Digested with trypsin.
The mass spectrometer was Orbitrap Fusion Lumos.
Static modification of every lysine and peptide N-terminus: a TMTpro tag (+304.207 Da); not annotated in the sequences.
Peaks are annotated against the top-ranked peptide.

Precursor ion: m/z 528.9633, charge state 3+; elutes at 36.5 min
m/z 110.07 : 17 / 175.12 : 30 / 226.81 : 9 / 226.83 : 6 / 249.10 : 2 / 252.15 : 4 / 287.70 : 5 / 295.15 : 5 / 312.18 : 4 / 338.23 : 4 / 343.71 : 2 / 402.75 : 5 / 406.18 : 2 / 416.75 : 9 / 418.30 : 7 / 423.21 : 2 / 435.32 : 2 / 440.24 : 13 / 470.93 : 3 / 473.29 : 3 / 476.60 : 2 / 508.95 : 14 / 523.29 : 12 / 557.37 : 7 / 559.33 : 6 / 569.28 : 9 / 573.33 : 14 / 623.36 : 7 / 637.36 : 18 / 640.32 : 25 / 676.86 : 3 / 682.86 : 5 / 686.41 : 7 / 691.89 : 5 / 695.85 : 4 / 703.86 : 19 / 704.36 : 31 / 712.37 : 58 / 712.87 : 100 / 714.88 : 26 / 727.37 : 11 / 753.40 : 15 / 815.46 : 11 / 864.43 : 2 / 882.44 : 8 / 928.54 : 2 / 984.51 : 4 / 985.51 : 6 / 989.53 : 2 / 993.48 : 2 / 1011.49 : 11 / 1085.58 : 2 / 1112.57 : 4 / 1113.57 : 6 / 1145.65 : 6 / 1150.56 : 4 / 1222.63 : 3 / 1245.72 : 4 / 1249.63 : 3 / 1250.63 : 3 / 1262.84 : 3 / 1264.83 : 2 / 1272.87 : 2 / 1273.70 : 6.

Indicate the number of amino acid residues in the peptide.
Number of residues: 10.

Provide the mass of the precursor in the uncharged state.
The value is 1583.868 Da, the product of (m/z − 1.00728) and 3.

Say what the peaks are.
y1 at 175.12, y2 at 312.18, y3 at 440.24, y4 at 569.28, y5 at 640.32, y6 at 753.40, y7 at 882.44, y8 at 1011.49, b1 at 418.30, b2^2 at 287.70, b4^2 at 416.75, b5^2 at 473.29, b7 at 1145.65, b7^2 at 573.33, b8 at 1273.70, b8^2 at 637.36, y2-17 at 295.15, y3-17 at 423.21, y7-18 at 864.43, y8-18 at 993.48, y9-17 at 1150.56, b2-17 at 557.37, b3-17 at 686.41, b3-17^2 at 343.71, b4-17 at 815.46, b5-17 at 928.54, a8 at 1245.72, prec-17^3 at 523.29, H immonium at 110.07

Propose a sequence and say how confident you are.
1) LREEIAEQHR (confident, 99%)

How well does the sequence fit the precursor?
Against the calculated m/z of 528.9641, the error is -1.5 ppm.

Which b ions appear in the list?
b1, b2, b4, b5, b7 and b8.